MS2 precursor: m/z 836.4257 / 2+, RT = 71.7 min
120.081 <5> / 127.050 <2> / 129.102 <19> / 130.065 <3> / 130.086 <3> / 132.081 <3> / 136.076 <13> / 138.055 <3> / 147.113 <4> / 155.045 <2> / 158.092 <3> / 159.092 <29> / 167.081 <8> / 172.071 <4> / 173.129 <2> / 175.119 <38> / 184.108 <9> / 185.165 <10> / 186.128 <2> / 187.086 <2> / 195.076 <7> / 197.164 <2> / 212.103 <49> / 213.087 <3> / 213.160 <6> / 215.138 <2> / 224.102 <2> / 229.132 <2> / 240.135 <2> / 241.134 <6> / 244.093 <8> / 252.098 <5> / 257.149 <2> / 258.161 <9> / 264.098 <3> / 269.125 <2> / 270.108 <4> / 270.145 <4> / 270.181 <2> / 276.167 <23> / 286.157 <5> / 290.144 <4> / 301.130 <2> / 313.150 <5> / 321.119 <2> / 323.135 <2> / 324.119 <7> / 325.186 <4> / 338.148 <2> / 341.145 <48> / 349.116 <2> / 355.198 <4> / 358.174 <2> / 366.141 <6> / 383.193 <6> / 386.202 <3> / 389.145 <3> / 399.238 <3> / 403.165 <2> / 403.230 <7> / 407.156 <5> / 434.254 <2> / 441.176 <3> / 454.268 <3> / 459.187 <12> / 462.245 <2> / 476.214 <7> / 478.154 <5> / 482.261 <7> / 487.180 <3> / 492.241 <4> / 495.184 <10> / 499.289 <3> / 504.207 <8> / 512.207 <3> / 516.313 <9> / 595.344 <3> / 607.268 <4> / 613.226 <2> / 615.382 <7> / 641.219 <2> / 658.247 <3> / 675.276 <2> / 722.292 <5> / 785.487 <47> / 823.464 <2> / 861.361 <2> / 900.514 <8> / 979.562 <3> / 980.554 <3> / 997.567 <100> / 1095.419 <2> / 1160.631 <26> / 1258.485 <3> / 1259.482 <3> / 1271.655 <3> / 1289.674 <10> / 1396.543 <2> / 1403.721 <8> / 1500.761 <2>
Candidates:
#1 GNPNEYPDGLVILDR (0.90)
Mods: none
Elemental formula: C73H114N20O25
Share of listed intensity explained: 66%
Bonds covered: 12 of 14
Measured neutral mass: 1670.837 Da
Assignments: 136.076 = immonium Y, 155.045 = b2-NH3, 158.092 = y1-NH3, 172.071 = b2, 175.119 = y1, 184.108 = internal-NP-CO, 185.165 = internal-LV-CO, 212.103 = internal-NP, 213.087 = internal-PD, 213.160 = internal-LV, 244.093 = internal-NE, 252.098 = b3-NH3, 269.125 = b3, 270.108 = internal-PDG, 270.181 = internal-GLV, 290.144 = y2, 323.135 = internal-PNE-H2O, 341.145 = internal-PNE, 366.141 = b4-NH3, 383.193 = internal-PDGL, 386.202 = y3-NH3, 389.145 = internal-NEY-H2O, 403.230 = y3, 407.156 = internal-NEY, 482.261 = internal-PDGLV, 495.184 = b5-NH3, 499.289 = y9++, 504.207 = internal-PNEY, 512.207 = b5, 516.313 = y4, 595.344 = internal-PDGLVI, 615.382 = y5, 658.247 = b6-NH3, 675.276 = b6, 785.487 = y7, 900.514 = y8, 979.562 = y9-H2O, 997.567 = y9, 1160.631 = y10, 1271.655 = y11-H2O, 1289.674 = y11, 1403.721 = y12, 1500.761 = y13

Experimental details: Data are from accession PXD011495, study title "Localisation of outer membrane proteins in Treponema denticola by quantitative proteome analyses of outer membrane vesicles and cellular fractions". The specimen is from Treponema denticola ATCC 35405. Sample conditions: strain: ATCC 35405. Proteins were subjected to digestion with trypsin. MS/MS acquired on Q Exactive.